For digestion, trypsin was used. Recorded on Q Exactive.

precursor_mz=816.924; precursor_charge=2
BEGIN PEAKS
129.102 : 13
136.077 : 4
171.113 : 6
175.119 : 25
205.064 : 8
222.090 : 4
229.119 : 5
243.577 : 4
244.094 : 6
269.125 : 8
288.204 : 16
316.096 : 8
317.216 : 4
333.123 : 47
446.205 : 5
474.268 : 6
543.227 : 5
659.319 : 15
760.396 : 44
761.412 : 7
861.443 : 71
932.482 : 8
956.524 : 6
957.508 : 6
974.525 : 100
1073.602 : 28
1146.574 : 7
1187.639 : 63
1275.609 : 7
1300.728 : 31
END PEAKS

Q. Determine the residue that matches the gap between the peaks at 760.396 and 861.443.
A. Delta = 101.047; match: threonine (T) (residue mass 101.048).

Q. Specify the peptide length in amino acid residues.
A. 15 residues in total.

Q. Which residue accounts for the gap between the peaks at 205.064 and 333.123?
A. Gap of 128.059 observed, consistent with residue mass 128.059 for glutamine (Q).

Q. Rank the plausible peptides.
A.
- M[Oxidation]GQLNVLTGTQGEIR 99%

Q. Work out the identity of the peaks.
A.
175.119  y1
205.064  b2
269.125  b3-CH4SO
288.204  y2
316.096  b3-NH3
333.123  b3
446.205  b4
474.268  y4
543.227  b5-NH3
659.319  b6
760.396  y7
861.443  y8
956.524  y9-H2O
957.508  y9-NH3
974.525  y9
1073.602  y10
1187.639  y11
1300.728  y12